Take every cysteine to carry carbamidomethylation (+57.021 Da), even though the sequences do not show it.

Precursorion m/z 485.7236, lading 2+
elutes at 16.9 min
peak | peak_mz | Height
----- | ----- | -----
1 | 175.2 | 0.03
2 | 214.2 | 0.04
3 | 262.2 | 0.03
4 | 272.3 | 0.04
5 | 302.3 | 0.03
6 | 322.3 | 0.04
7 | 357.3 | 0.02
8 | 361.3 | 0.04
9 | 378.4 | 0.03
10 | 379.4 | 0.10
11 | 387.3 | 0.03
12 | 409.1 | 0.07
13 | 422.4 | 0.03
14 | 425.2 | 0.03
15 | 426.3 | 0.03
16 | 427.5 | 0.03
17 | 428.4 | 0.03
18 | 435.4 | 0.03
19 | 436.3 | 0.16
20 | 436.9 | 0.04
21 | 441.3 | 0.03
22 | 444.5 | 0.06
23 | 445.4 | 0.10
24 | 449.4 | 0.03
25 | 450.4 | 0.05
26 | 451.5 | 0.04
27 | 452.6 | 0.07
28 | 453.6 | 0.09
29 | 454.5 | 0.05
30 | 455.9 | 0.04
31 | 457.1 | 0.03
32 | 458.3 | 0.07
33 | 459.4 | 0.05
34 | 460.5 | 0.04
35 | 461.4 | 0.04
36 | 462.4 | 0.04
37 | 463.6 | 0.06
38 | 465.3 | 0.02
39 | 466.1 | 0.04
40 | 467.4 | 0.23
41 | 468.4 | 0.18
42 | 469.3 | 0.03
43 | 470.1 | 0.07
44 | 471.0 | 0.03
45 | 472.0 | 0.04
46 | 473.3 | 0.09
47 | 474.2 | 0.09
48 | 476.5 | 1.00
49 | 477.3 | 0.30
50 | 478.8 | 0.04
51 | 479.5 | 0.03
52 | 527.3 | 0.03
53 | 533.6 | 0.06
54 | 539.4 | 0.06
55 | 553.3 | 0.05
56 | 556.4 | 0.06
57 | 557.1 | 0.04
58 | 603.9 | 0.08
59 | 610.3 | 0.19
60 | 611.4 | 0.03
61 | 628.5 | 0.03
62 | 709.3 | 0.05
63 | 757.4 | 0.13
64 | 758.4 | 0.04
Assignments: 175.2 = y1, 214.2 = b2, 262.2 = y2, 361.3 = b3, 379.4 = y7²⁺, 436.3 = y8²⁺, 458.3 = b5-NH3, 476.5 = p-H2O²⁺, 553.3 = y5, 610.3 = y6, 611.4 = y6 iso1, 709.3 = b7, 757.4 = y7, 758.4 = y7 iso1
Candidate: VNM[Oxidation]GGSFSR
How sure: near certain, 99%
Precursor error: -1.2 ppm | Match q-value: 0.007

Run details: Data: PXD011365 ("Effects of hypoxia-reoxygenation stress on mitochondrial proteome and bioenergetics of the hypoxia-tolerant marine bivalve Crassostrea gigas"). The sample was sourced from Magallana gigas. Protein digestion was performed with trypsin. Note that fragmentation was by CID. Fragment m/z values are accurate only to about 0.5.